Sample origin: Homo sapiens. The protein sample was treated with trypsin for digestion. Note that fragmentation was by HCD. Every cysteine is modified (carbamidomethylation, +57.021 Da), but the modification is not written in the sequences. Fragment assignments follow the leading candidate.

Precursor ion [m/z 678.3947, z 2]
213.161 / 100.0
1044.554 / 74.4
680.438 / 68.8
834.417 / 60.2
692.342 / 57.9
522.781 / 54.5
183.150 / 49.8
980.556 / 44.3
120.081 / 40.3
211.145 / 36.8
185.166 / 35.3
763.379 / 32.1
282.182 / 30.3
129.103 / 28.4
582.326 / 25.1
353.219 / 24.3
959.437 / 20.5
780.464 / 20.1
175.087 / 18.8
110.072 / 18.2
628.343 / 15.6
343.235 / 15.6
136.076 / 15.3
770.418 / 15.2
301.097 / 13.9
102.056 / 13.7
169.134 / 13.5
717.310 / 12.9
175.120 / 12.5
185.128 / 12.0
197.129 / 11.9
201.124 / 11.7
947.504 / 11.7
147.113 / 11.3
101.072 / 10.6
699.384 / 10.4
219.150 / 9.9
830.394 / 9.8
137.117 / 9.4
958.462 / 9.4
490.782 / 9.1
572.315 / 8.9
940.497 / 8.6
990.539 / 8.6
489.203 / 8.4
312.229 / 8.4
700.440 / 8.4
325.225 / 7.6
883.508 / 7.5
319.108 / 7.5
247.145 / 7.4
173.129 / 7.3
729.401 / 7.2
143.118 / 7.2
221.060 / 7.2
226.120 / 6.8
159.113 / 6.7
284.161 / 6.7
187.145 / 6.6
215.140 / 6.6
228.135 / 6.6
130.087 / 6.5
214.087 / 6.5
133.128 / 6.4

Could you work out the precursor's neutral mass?
1354.775 Da, which is the difference m/z − 1.00728 multiplied by 2.

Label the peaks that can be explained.
175.120 y1 +R | 692.342 y6 | 763.379 y7 +A | 834.417 y8 +A | 947.504 y9 +L | 1044.554 y10 +P | 522.781 y10(2+) | 572.315 y11(2+) +V | 213.161 b2 +VL | 312.229 b3 +V | 628.343 y6-CH4SO | 699.384 y7-CH4SO | 770.418 y8-CH4SO | 883.508 y9-CH4SO | 980.556 y10-CH4SO | 490.782 y10-CH4SO(2+) | 185.166 a2 | 282.182 int PLA | 353.219 int PLAA

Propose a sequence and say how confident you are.
#1 VLVPLAAPSM(ox)SVR, 0.99

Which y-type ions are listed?
y1, y6, y7, y8, y9, y10 and y11.